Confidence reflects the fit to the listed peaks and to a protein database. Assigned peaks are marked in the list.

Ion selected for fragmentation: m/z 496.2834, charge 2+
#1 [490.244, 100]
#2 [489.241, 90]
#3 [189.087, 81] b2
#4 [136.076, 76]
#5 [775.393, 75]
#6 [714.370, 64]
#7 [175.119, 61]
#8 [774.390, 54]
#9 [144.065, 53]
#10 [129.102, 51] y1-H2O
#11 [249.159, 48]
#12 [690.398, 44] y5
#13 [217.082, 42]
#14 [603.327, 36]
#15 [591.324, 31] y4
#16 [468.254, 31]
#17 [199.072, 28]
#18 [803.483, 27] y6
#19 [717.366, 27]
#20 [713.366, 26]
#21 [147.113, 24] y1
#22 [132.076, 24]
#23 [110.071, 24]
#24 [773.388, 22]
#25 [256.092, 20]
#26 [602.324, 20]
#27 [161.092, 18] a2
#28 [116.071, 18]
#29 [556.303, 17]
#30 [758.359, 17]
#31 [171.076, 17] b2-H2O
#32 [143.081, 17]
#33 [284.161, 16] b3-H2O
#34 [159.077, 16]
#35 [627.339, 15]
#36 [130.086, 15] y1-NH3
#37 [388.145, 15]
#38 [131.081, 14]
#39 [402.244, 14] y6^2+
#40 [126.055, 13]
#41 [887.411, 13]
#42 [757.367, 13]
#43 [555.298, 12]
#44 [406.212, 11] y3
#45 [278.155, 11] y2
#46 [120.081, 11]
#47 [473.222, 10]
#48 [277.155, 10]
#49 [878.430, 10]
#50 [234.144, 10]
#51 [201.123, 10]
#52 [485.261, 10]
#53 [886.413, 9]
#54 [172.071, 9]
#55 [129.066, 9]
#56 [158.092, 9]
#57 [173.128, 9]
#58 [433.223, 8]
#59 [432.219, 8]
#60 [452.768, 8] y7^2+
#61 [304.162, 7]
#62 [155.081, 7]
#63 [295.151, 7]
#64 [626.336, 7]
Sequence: STIVK[+57.0215]QMK (90%)
Modifications: carbamidomethylation on K5
Elemental formula: C42H78N12O13S
Precursor mass error: -1.0 ppm
Share of listed intensity explained: 23%
Bonds covered: 7 of 7

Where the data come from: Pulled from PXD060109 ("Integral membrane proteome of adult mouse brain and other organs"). In terms of species, the sample is from Mus musculus. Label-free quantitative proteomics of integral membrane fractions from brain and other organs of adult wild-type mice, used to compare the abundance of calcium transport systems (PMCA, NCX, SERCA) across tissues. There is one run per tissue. Conditions of this sample: genotype: wild type; material: forebrain; extract: integral membrane fraction (carbonate-extracted); time: adult. Peptides were generated by digestion with trypsin.